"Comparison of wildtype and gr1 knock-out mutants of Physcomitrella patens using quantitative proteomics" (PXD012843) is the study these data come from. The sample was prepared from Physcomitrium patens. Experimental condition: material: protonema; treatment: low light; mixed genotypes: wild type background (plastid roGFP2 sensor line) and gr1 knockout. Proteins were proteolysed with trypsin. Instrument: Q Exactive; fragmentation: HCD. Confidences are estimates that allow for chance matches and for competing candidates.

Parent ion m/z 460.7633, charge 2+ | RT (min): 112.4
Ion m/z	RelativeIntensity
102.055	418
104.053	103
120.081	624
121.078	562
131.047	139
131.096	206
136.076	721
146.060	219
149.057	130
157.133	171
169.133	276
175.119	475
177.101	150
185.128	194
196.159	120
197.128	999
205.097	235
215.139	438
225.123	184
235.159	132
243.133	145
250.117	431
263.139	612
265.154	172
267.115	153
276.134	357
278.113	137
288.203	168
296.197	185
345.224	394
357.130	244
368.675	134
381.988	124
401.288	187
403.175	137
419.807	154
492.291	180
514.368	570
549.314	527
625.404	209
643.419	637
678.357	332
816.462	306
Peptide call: NYELIIR
Confidence in the match: possible, 50%
Runners-up: NYELLLR, possible, 50%
I/L variants: identical fragment masses.
Precursor neutral mass: 919.512 Da
Marked peaks, taking the likeliest candidate:
175.119	y1
288.203	y2
401.288	y3
514.368	y4
643.419	y5
278.113	b2
625.404	y5-H2O
250.117	a2
102.055	imm. E
136.076	imm. Y